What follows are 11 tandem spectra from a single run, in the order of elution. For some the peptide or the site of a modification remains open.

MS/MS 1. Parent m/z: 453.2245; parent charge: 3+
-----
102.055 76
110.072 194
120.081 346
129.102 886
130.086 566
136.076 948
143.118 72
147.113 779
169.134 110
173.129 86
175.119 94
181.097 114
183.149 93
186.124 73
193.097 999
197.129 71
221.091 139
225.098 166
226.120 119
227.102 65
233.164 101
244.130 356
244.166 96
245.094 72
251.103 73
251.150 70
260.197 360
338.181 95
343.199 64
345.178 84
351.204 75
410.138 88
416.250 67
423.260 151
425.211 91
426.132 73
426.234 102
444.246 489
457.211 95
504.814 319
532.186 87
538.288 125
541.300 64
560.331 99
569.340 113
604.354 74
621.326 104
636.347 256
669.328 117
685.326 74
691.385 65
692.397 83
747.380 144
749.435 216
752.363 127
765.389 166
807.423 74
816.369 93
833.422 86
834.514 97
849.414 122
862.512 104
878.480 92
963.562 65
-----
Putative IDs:
#1 KDTVPM[Oxidation]MDYLK at M+1, possible
#2 KDTVPMM[Oxidation]DYLK at M+1, possible
The site of the modification is ambiguous.
Assignments (first sequence):
-----
102.055 76 = ?
110.072 194 = ?
120.081 346 = ?
129.102 886 = y(1)-H2O
130.086 566 = y(1)-NH3
136.076 948 = Y immonium
143.118 72 = ?
147.113 779 = y(1)
169.134 110 = ?
173.129 86 = ?
175.119 94 = ?
181.097 114 = ?
183.149 93 = ?
186.124 73 = ?
193.097 999 = ?
197.129 71 = ?
221.091 139 = ?
225.098 166 = ?
226.120 119 = b(2)-H2O
227.102 65 = b(2)-NH3
233.164 101 = ?
244.130 356 = b(2)
244.166 96 = ?
245.094 72 = ?
251.103 73 = ?
251.150 70 = ?
260.197 360 = y(2)
338.181 95 = ?
343.199 64 = ?
345.178 84 = b(3)
351.204 75 = ?
410.138 88 = internal-MDY
416.250 67 = a(4)
423.260 151 = y(3)
425.211 91 = y(7)-CH4SO 2+
426.132 73 = ?
426.234 102 = b(4)-H2O
444.246 489 = b(4)
457.211 95 = y(7) 2+
504.814 319 = ?
532.186 87 = ?
538.288 125 = y(4)
541.300 64 = b(5)
560.331 99 = ?
569.340 113 = ?
604.354 74 = ?
621.326 104 = ?
636.347 256 = ?
669.328 117 = y(5)
685.326 74 = ?
691.385 65 = ?
692.397 83 = ?
747.380 144 = ?
749.435 216 = ?
752.363 127 = y(6)-CH4SO
765.389 166 = ?
807.423 74 = ?
816.369 93 = y(6)
833.422 86 = ?
834.514 97 = ?
849.414 122 = y(7)-CH4SO
862.512 104 = ?
878.480 92 = ?
963.562 65 = ?
-----

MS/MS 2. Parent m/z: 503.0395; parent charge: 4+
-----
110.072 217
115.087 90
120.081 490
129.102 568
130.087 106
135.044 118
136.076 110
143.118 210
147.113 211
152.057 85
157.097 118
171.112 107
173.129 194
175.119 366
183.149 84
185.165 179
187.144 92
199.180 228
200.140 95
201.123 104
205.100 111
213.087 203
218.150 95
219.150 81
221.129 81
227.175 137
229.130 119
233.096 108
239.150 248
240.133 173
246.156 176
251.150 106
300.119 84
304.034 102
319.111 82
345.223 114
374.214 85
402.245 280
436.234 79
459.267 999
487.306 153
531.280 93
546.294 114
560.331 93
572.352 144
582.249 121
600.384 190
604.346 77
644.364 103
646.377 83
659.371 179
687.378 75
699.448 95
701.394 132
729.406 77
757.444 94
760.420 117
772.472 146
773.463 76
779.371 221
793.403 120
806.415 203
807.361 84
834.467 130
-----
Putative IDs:
#1 QKPFKNPIIASPDIGGVAR at M+1, confident
Bond coverage: 8 of 18
Protein: Ribose-phosphate pyrophosphokinase (prsA, A0AAI8MN56)
Species: Helicobacter cinaedi
Assignments:
-----
110.072 217 = ?
115.087 90 = ?
120.081 490 = b(2)-H2O 2+
129.102 568 = ?
130.087 106 = ?
135.044 118 = ?
136.076 110 = ?
143.118 210 = ?
147.113 211 = ?
152.057 85 = ?
157.097 118 = ?
171.112 107 = ?
173.129 194 = ?
175.119 366 = y(1)
183.149 84 = ?
185.165 179 = ?
187.144 92 = ?
199.180 228 = ?
200.140 95 = ?
201.123 104 = ?
205.100 111 = ?
213.087 203 = ?
218.150 95 = ?
219.150 81 = ?
221.129 81 = ?
227.175 137 = ?
229.130 119 = y(2)-NH3
233.096 108 = ?
239.150 248 = b(2)-H2O
240.133 173 = b(2)-NH3
246.156 176 = y(2)
251.150 106 = ?
300.119 84 = internal-SPD
304.034 102 = ?
319.111 82 = ?
345.223 114 = y(3)
374.214 85 = ?
402.245 280 = y(4)
436.234 79 = y(9) 2+
459.267 999 = y(5)
487.306 153 = ?
531.280 93 = ?
546.294 114 = ?
560.331 93 = ?
572.352 144 = y(6)
582.249 121 = ?
600.384 190 = ?
604.346 77 = b(11)-NH3 2+
644.364 103 = ?
646.377 83 = ?
659.371 179 = ?
687.378 75 = y(7)
699.448 95 = ?
701.394 132 = ?
729.406 77 = ?
757.444 94 = ?
760.420 117 = ?
772.472 146 = ?
773.463 76 = ?
779.371 221 = ?
793.403 120 = ?
806.415 203 = ?
807.361 84 = ?
834.467 130 = ?
-----

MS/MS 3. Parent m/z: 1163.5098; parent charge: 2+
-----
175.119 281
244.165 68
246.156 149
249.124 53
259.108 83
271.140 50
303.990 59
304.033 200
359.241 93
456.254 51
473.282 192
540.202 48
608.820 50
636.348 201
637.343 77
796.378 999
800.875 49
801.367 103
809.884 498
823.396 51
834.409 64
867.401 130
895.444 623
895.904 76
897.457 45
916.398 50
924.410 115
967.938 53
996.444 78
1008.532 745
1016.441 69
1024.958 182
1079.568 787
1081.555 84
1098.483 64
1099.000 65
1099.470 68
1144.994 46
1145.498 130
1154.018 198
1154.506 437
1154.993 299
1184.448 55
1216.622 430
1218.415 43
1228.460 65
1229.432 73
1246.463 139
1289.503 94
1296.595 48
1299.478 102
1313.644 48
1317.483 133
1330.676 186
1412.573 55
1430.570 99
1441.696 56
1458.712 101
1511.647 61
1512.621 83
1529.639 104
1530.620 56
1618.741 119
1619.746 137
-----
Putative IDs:
#1 EFGGSGGN[Deamidated]C[Carbamidomethyl]QNHALVC[Carbamidomethyl]YNIAR at M+1, probable
Bond coverage: 20 of 20
Protein: Acyl-CoA dehydrogenase (HCBAA847_0506, A0AAI8QGJ6)
Species: Helicobacter cinaedi
Assignments:
-----
175.119 281 = y(1)
244.165 68 = ?
246.156 149 = y(2)
249.124 53 = a(2)
259.108 83 = b(2)-H2O
271.140 50 = ?
303.990 59 = ?
304.033 200 = ?
359.241 93 = y(3)
456.254 51 = y(4)-NH3
473.282 192 = y(4)
540.202 48 = internal-C[Carbamidomethyl]QNH
608.820 50 = y(10) 2+
636.348 201 = y(5)
637.343 77 = ?
796.378 999 = y(6)
800.875 49 = ?
801.367 103 = y(13)-NH3 2+
809.884 498 = y(13) 2+
823.396 51 = ?
834.409 64 = ?
867.401 130 = y(14) 2+
895.444 623 = y(7)
895.904 76 = y(15) 2+
897.457 45 = ?
916.398 50 = ?
924.410 115 = y(16) 2+
967.938 53 = y(17) 2+
996.444 78 = y(18) 2+
1008.532 745 = y(8)
1016.441 69 = y(19)-NH3 2+
1024.958 182 = y(19) 2+
1079.568 787 = y(9)
1081.555 84 = ?
1098.483 64 = y(20) 2+
1099.000 65 = ?
1099.470 68 = ?
1144.994 46 = ?
1145.498 130 = ?
1154.018 198 = p-H2O 2+
1154.506 437 = p-NH3 2+
1154.993 299 = ?
1184.448 55 = ?
1216.622 430 = y(10)
1218.415 43 = ?
1228.460 65 = b(12)-H2O
1229.432 73 = b(12)-NH3
1246.463 139 = b(12)
1289.503 94 = a(13)
1296.595 48 = ?
1299.478 102 = b(13)-H2O
1313.644 48 = y(11)-NH3
1317.483 133 = b(13)
1330.676 186 = y(11)
1412.573 55 = b(14)-H2O
1430.570 99 = b(14)
1441.696 56 = y(12)-NH3
1458.712 101 = y(12)
1511.647 61 = b(15)-H2O
1512.621 83 = b(15)-NH3
1529.639 104 = b(15)
1530.620 56 = ?
1618.741 119 = y(13)
1619.746 137 = y(13) 13C
-----

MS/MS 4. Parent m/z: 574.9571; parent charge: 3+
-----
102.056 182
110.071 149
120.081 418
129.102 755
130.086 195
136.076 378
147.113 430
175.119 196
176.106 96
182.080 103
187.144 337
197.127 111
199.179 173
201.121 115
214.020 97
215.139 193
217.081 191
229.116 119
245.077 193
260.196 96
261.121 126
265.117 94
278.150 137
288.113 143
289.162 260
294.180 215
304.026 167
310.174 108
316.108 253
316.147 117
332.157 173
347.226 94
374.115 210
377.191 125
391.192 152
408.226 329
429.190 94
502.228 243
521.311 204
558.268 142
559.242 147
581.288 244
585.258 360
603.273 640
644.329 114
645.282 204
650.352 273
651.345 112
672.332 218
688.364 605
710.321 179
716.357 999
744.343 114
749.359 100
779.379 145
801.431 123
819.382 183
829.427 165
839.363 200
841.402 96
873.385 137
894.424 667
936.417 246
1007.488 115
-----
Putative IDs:
#1 SREETLLN[Deamidated]EEINFK, probable
Bond coverage: 10 of 13
Protein: Translation initiation factor IF-3 (infC, A0AAI8QHA3)
Species: Helicobacter cinaedi
Assignments:
-----
102.056 182 = E immonium
110.071 149 = ?
120.081 418 = F immonium
129.102 755 = y(1)-H2O
130.086 195 = y(1)-NH3
136.076 378 = ?
147.113 430 = y(1)
175.119 196 = ?
176.106 96 = ?
182.080 103 = ?
187.144 337 = ?
197.127 111 = ?
199.179 173 = ?
201.121 115 = ?
214.020 97 = ?
215.139 193 = ?
217.081 191 = ?
229.116 119 = ?
245.077 193 = ?
260.196 96 = ?
261.121 126 = ?
265.117 94 = ?
278.150 137 = ?
288.113 143 = ?
289.162 260 = ?
294.180 215 = y(2)
304.026 167 = ?
310.174 108 = ?
316.108 253 = ?
316.147 117 = ?
332.157 173 = ?
347.226 94 = ?
374.115 210 = ?
377.191 125 = ?
391.192 152 = y(3)-NH3
408.226 329 = y(3)
429.190 94 = ?
502.228 243 = b(4)
521.311 204 = y(4)
558.268 142 = ?
559.242 147 = ?
581.288 244 = ?
585.258 360 = b(5)-H2O
603.273 640 = b(5)
644.329 114 = ?
645.282 204 = ?
650.352 273 = y(5)
651.345 112 = ?
672.332 218 = ?
688.364 605 = a(6)
710.321 179 = ?
716.357 999 = b(6)
744.343 114 = ?
749.359 100 = ?
779.379 145 = y(6)
801.431 123 = ?
819.382 183 = ?
829.427 165 = b(7)
839.363 200 = ?
841.402 96 = ?
873.385 137 = ?
894.424 667 = y(7)
936.417 246 = ?
1007.488 115 = y(8)
-----

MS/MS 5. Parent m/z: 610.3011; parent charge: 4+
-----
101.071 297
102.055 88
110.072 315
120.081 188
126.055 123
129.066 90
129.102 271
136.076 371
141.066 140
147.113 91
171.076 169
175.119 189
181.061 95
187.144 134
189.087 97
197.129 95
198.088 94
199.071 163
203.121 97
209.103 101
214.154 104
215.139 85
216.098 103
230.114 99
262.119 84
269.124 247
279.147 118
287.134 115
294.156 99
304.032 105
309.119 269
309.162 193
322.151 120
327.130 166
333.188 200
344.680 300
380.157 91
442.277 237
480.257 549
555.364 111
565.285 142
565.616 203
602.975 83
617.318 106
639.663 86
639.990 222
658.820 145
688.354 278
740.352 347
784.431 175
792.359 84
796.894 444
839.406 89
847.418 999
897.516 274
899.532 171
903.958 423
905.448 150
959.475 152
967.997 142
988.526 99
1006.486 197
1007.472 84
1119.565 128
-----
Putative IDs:
#1 ESQGTQITLYLRDEDAHFASR at M+1, confident
Bond coverage: 11 of 20
Protein: Chaperone protein HtpG (htpG, A0AAI8MM16)
Species: Helicobacter cinaedi
Assignments:
-----
101.071 297 = Q immonium
102.055 88 = a(1)
110.072 315 = H immonium
120.081 188 = F immonium
126.055 123 = ?
129.066 90 = ?
129.102 271 = ?
136.076 371 = Y immonium
141.066 140 = ?
147.113 91 = ?
171.076 169 = ?
175.119 189 = y(1)
181.061 95 = ?
187.144 134 = internal-IT-CO
189.087 97 = a(2)
197.129 95 = internal-IT-H2O
198.088 94 = internal-SQ-H2O
199.071 163 = b(2)-H2O
203.121 97 = ?
209.103 101 = internal-AH
214.154 104 = ?
215.139 85 = internal-IT
216.098 103 = internal-SQ
230.114 99 = internal-TQ
262.119 84 = ?
269.124 247 = internal-QGT-H2O
279.147 118 = ?
287.134 115 = internal-QGT
294.156 99 = ?
304.032 105 = ?
309.119 269 = ?
309.162 193 = y(5) 2+
322.151 120 = ?
327.130 166 = b(3)-H2O
333.188 200 = y(3)
344.680 300 = y(6) 2+
380.157 91 = ?
442.277 237 = ?
480.257 549 = y(4)
555.364 111 = ?
565.285 142 = y(14) 3+
565.616 203 = y(14) 3+ 13C
602.975 83 = y(15) 3+
617.318 106 = y(5)
639.663 86 = ?
639.990 222 = ?
658.820 145 = y(11) 2+
688.354 278 = y(6)
740.352 347 = y(12) 2+
784.431 175 = ?
792.359 84 = ?
796.894 444 = y(13) 2+
839.406 89 = ?
847.418 999 = y(14) 2+
897.516 274 = ?
899.532 171 = ?
903.958 423 = y(15) 2+
905.448 150 = ?
959.475 152 = y(16)-NH3 2+
967.997 142 = y(16) 2+
988.526 99 = ?
1006.486 197 = ?
1007.472 84 = ?
1119.565 128 = ?
-----

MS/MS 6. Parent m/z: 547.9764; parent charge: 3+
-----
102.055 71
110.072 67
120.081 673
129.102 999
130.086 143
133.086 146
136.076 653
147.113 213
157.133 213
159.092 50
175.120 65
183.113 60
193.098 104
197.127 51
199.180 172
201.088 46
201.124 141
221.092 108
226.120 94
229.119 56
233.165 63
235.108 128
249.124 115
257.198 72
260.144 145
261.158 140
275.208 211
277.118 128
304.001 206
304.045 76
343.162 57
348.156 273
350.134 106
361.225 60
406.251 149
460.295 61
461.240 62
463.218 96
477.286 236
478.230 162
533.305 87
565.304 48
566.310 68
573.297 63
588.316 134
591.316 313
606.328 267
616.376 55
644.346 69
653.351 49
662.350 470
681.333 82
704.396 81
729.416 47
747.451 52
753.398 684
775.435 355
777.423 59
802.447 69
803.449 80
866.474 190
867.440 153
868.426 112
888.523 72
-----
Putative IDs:
#1 ALKGYEIIFEAMKK at M+1, confident
Bond coverage: 9 of 13
Protein: Phosphate ABC transporter substrate-binding protein (HCBAA847_0507, A0AAI8QGH7)
Species: Helicobacter cinaedi
Assignments:
-----
102.055 71 = E immonium
110.072 67 = ?
120.081 673 = F immonium
129.102 999 = y(1)-H2O
130.086 143 = y(1)-NH3
133.086 146 = ?
136.076 653 = Y immonium
147.113 213 = y(1)
157.133 213 = a(2)
159.092 50 = ?
175.120 65 = ?
183.113 60 = ?
193.098 104 = internal-GY-CO
197.127 51 = ?
199.180 172 = ?
201.088 46 = internal-EA
201.124 141 = ?
221.092 108 = internal-GY
226.120 94 = ?
229.119 56 = ?
233.165 63 = internal-IF-CO
235.108 128 = ?
249.124 115 = internal-FE-CO
257.198 72 = y(2)-H2O
260.144 145 = internal-MK
261.158 140 = internal-IF
275.208 211 = y(2)
277.118 128 = internal-FE
304.001 206 = ?
304.045 76 = ?
343.162 57 = ?
348.156 273 = internal-FEA
350.134 106 = internal-GYE
361.225 60 = ?
406.251 149 = y(3)
460.295 61 = ?
461.240 62 = internal-IFEA
463.218 96 = internal-GYEI
477.286 236 = y(4)
478.230 162 = internal-KGYE
533.305 87 = b(5)
565.304 48 = ?
566.310 68 = ?
573.297 63 = ?
588.316 134 = y(5)-H2O
591.316 313 = ?
606.328 267 = y(5)
616.376 55 = ?
644.346 69 = b(6)-H2O
653.351 49 = ?
662.350 470 = b(6)
681.333 82 = ?
704.396 81 = ?
729.416 47 = ?
747.451 52 = ?
753.398 684 = y(6)
775.435 355 = b(7)
777.423 59 = ?
802.447 69 = ?
803.449 80 = ?
866.474 190 = y(7)
867.440 153 = ?
868.426 112 = ?
888.523 72 = b(8)
-----

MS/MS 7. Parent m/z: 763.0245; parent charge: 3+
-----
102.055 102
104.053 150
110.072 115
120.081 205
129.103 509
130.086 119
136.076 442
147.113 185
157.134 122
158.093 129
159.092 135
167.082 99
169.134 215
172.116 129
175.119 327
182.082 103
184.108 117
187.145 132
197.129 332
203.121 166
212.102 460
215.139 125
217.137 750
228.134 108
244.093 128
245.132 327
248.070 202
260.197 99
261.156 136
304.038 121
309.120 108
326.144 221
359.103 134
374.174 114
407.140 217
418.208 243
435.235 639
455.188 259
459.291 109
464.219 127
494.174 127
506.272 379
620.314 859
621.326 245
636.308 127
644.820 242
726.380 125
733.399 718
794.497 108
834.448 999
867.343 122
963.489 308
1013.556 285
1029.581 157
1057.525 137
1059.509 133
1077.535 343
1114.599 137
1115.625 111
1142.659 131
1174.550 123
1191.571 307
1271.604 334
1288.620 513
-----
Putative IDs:
#1 MLESC[Carbamidomethyl]YTLPNNETLNAPYR at M+1, confident
Bond coverage: 12 of 18
Assignments:
-----
102.055 102 = E immonium
104.053 150 = M immonium
110.072 115 = ?
120.081 205 = ?
129.103 509 = ?
130.086 119 = ?
136.076 442 = Y immonium
147.113 185 = ?
157.134 122 = ?
158.093 129 = y(1)-NH3
159.092 135 = ?
167.082 99 = ?
169.134 215 = ?
172.116 129 = ?
175.119 327 = y(1)
182.082 103 = ?
184.108 117 = internal-PN-CO
187.145 132 = internal-TL-CO
197.129 332 = internal-TL-H2O
203.121 166 = ?
212.102 460 = internal-PN
215.139 125 = internal-TL
217.137 750 = a(2)
228.134 108 = internal-LN
244.093 128 = internal-NE
245.132 327 = b(2)
248.070 202 = internal-SC[Carbamidomethyl]
260.197 99 = ?
261.156 136 = ?
304.038 121 = ?
309.120 108 = ?
326.144 221 = internal-PNN
359.103 134 = ?
374.174 114 = b(3)
407.140 217 = ?
418.208 243 = y(3)-NH3
435.235 639 = y(3)
455.188 259 = internal-PNNE
459.291 109 = ?
464.219 127 = ?
494.174 127 = ?
506.272 379 = y(4)
620.314 859 = y(5)
621.326 245 = ?
636.308 127 = y(11)-NH3 2+
644.820 242 = y(11) 2+
726.380 125 = ?
733.399 718 = y(6)
794.497 108 = ?
834.448 999 = y(7)
867.343 122 = b(7)-H2O
963.489 308 = y(8)
1013.556 285 = ?
1029.581 157 = ?
1057.525 137 = ?
1059.509 133 = ?
1077.535 343 = y(9)
1114.599 137 = ?
1115.625 111 = ?
1142.659 131 = ?
1174.550 123 = y(10)-NH3
1191.571 307 = y(10)
1271.604 334 = y(11)-NH3
1288.620 513 = y(11)
-----

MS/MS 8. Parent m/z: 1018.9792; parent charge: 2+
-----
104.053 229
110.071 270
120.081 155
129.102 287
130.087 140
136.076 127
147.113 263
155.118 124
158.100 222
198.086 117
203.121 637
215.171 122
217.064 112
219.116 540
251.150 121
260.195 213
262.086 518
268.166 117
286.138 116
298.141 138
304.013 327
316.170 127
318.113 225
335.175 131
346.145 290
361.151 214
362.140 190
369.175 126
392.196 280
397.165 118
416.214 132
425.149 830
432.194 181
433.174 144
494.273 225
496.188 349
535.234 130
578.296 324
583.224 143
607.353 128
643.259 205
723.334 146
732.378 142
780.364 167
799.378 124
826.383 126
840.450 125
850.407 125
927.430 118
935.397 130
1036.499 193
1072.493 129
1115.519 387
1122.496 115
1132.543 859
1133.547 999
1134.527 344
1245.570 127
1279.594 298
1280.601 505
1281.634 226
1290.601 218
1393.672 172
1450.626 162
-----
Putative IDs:
#1 M[Oxidation]NYAFIFPGQGSQSVGMGK at M+2, confident
Bond coverage: 10 of 18
Protein: Malonyl CoA-acyl carrier protein transacylase (fabD, A0AAI8MPE6)
Species: Helicobacter cinaedi
Assignments:
-----
104.053 229 = M immonium
110.071 270 = ?
120.081 155 = F immonium
129.102 287 = y(1)-H2O
130.087 140 = y(1)-NH3
136.076 127 = Y immonium
147.113 263 = y(1)
155.118 124 = ?
158.100 222 = ?
198.086 117 = b(2)-CH4SO
203.121 637 = ?
215.171 122 = ?
217.064 112 = ?
219.116 540 = ?
251.150 121 = ?
260.195 213 = ?
262.086 518 = b(2)
268.166 117 = ?
286.138 116 = ?
298.141 138 = ?
304.013 327 = ?
316.170 127 = ?
318.113 225 = ?
335.175 131 = y(3)
346.145 290 = ?
361.151 214 = b(3)-CH4SO
362.140 190 = ?
369.175 126 = ?
392.196 280 = y(4)
397.165 118 = ?
416.214 132 = ?
425.149 830 = b(3)
432.194 181 = ?
433.174 144 = ?
494.273 225 = ?
496.188 349 = b(4)
535.234 130 = ?
578.296 324 = y(6)
583.224 143 = ?
607.353 128 = ?
643.259 205 = b(5)
723.334 146 = ?
732.378 142 = ?
780.364 167 = ?
799.378 124 = ?
826.383 126 = ?
840.450 125 = ?
850.407 125 = y(9)
927.430 118 = ?
935.397 130 = ?
1036.499 193 = ?
1072.493 129 = ?
1115.519 387 = y(12)-NH3
1122.496 115 = ?
1132.543 859 = y(12)
1133.547 999 = y(12) 13C
1134.527 344 = ?
1245.570 127 = ?
1279.594 298 = ?
1280.601 505 = ?
1281.634 226 = ?
1290.601 218 = ?
1393.672 172 = ?
1450.626 162 = ?
-----

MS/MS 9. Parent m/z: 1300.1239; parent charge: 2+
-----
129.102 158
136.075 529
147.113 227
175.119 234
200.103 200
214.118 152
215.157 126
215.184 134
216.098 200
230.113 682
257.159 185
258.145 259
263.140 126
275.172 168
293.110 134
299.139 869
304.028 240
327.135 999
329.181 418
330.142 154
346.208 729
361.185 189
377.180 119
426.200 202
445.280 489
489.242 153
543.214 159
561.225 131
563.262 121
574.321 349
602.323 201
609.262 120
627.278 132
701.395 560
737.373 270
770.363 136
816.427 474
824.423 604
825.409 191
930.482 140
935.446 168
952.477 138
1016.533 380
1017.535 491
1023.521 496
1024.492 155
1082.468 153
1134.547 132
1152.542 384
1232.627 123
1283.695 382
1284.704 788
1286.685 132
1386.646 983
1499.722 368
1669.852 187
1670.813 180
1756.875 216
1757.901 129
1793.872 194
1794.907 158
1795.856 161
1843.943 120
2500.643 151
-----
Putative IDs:
#1 YYVNSQSSGLISFEAQSYEVAQK at M+1, confident
Bond coverage: 18 of 22
Protein: O-acetylhomoserine (Thiol)-lyase (metY, A0AAI8ML10)
Species: Helicobacter cinaedi
Assignments:
-----
129.102 158 = y(1)-H2O
136.075 529 = Y immonium
147.113 227 = y(1)
175.119 234 = ?
200.103 200 = internal-AQ
214.118 152 = internal-VN
215.157 126 = ?
215.184 134 = ?
216.098 200 = internal-SQ
230.113 682 = ?
257.159 185 = y(2)-H2O
258.145 259 = y(2)-NH3
263.140 126 = internal-YV
275.172 168 = y(2)
293.110 134 = ?
299.139 869 = a(2)
304.028 240 = ?
327.135 999 = b(2)
329.181 418 = y(3)-NH3
330.142 154 = internal-NSQ
346.208 729 = y(3)
361.185 189 = ?
377.180 119 = internal-YVN
426.200 202 = b(3)
445.280 489 = y(4)
489.242 153 = ?
543.214 159 = ?
561.225 131 = ?
563.262 121 = ?
574.321 349 = y(5)
602.323 201 = ?
609.262 120 = b(5)-H2O
627.278 132 = b(5)
701.395 560 = ?
737.373 270 = y(6)
770.363 136 = ?
816.427 474 = ?
824.423 604 = y(7)
825.409 191 = ?
930.482 140 = ?
935.446 168 = y(8)-NH3
952.477 138 = y(8)
1016.533 380 = ?
1017.535 491 = ?
1023.521 496 = y(9)
1024.492 155 = ?
1082.468 153 = b(10)-NH3
1134.547 132 = y(10)-H2O
1152.542 384 = y(10)
1232.627 123 = ?
1283.695 382 = ?
1284.704 788 = ?
1286.685 132 = ?
1386.646 983 = y(12)
1499.722 368 = y(13)
1669.852 187 = y(15)
1670.813 180 = ?
1756.875 216 = y(16)
1757.901 129 = ?
1793.872 194 = ?
1794.907 158 = ?
1795.856 161 = ?
1843.943 120 = y(17)
2500.643 151 = ?
-----

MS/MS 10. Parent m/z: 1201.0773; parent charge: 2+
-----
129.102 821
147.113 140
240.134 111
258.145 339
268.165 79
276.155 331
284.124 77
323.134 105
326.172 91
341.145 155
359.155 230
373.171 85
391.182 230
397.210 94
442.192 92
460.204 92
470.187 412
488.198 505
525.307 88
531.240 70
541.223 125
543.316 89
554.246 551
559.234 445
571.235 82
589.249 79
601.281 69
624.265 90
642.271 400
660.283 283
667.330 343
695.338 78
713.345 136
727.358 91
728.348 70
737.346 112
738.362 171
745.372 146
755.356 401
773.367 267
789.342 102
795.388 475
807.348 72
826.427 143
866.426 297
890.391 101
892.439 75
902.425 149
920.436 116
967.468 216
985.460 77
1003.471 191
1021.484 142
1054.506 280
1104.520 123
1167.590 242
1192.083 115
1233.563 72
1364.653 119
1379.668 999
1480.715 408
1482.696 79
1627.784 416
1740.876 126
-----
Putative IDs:
#1 DDKEATIFTPDLSTAGAIYDEK at M+1, confident
Bond coverage: 18 of 21
Assignments:
-----
129.102 821 = y(1)-H2O
147.113 140 = y(1)
240.134 111 = ?
258.145 339 = y(2)-H2O
268.165 79 = ?
276.155 331 = y(2)
284.124 77 = ?
323.134 105 = ?
326.172 91 = internal-PDL
341.145 155 = b(3)-H2O
359.155 230 = b(3)
373.171 85 = y(3)-H2O
391.182 230 = y(3)
397.210 94 = ?
442.192 92 = ?
460.204 92 = a(4)
470.187 412 = b(4)-H2O
488.198 505 = b(4)
525.307 88 = ?
531.240 70 = a(5)
541.223 125 = b(5)-H2O
543.316 89 = ?
554.246 551 = y(4)
559.234 445 = b(5)
571.235 82 = ?
589.249 79 = ?
601.281 69 = ?
624.265 90 = ?
642.271 400 = b(6)-H2O
660.283 283 = b(6)
667.330 343 = y(5)
695.338 78 = ?
713.345 136 = ?
727.358 91 = ?
728.348 70 = ?
737.346 112 = ?
738.362 171 = y(6)
745.372 146 = a(7)
755.356 401 = b(7)-H2O
773.367 267 = b(7)
789.342 102 = ?
795.388 475 = y(7)
807.348 72 = ?
826.427 143 = ?
866.426 297 = y(8)
890.391 101 = ?
892.439 75 = a(8)
902.425 149 = b(8)-H2O
920.436 116 = b(8)
967.468 216 = y(9)
985.460 77 = ?
1003.471 191 = b(9)-H2O
1021.484 142 = b(9)
1054.506 280 = y(10)
1104.520 123 = ?
1167.590 242 = y(11)
1192.083 115 = ?
1233.563 72 = b(11)
1364.653 119 = ?
1379.668 999 = y(13)
1480.715 408 = y(14)
1482.696 79 = ?
1627.784 416 = y(15)
1740.876 126 = y(16)
-----

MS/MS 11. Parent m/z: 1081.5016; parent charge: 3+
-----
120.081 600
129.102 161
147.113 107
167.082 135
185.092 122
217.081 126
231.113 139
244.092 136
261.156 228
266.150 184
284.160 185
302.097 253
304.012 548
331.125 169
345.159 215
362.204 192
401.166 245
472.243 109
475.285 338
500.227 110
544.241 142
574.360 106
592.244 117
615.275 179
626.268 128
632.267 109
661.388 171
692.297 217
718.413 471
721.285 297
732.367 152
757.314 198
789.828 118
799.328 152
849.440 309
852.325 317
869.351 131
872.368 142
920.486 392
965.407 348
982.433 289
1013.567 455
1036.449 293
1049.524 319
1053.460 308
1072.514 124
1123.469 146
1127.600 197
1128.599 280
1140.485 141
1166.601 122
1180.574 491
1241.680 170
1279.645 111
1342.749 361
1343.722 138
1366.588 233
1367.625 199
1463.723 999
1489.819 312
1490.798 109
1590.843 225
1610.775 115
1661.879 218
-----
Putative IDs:
#1 QN[Deamidated]DHLEMIASENFTFPSVMEAMGSVLTNK at M+1, probable
Bond coverage: 20 of 28
Protein: Serine hydroxymethyltransferase (glyA, A0ABN0BBL3)
Species: Helicobacter cinaedi
Assignments:
-----
120.081 600 = F immonium
129.102 161 = y(1)-H2O
147.113 107 = y(1)
167.082 135 = internal-PS-H2O
185.092 122 = internal-PS
217.081 126 = internal-SE
231.113 139 = ?
244.092 136 = b(2)
261.156 228 = y(2)
266.150 184 = internal-PSV-H2O
284.160 185 = internal-PSV
302.097 253 = ?
304.012 548 = ?
331.125 169 = a(3)
345.159 215 = ?
362.204 192 = y(3)
401.166 245 = ?
472.243 109 = ?
475.285 338 = y(4)
500.227 110 = ?
544.241 142 = internal-PSVME
574.360 106 = y(5)
592.244 117 = b(5)-NH3
615.275 179 = ?
626.268 128 = b(11)-H2O 2+
632.267 109 = ?
661.388 171 = y(6)
692.297 217 = b(12) 2+
718.413 471 = y(7)
721.285 297 = b(6)-NH3
732.367 152 = y(14) 2+
757.314 198 = b(13)-NH3 2+
789.828 118 = ?
799.328 152 = ?
849.440 309 = y(8)
852.325 317 = b(7)-NH3
869.351 131 = b(7)
872.368 142 = ?
920.486 392 = y(9)
965.407 348 = b(8)-NH3
982.433 289 = b(8)
1013.567 455 = ?
1036.449 293 = b(9)-NH3
1049.524 319 = y(10)
1053.460 308 = b(9)
1072.514 124 = ?
1123.469 146 = b(10)-NH3
1127.600 197 = ?
1128.599 280 = ?
1140.485 141 = b(10)
1166.601 122 = ?
1180.574 491 = y(11)
1241.680 170 = ?
1279.645 111 = y(12)
1342.749 361 = ?
1343.722 138 = ?
1366.588 233 = ?
1367.625 199 = ?
1463.723 999 = y(14)
1489.819 312 = ?
1490.798 109 = ?
1590.843 225 = ?
1610.775 115 = y(15)
1661.879 218 = ?
-----

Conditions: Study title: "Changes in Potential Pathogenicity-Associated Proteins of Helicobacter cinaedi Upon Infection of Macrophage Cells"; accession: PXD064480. Sampled organism(s): Helicobacter cinaedi CCUG 18818 = ATCC BAA-847. Proteome of Helicobacter cinaedi strain BAA-847 was profiled under standard culture conditions and after 24 h infection of M1-type macrophages derived from donor blood, to find proteins linked to pathogenicity and foam cell formation. Protease used: trypsin. The measurements were made on Q Exactive HF.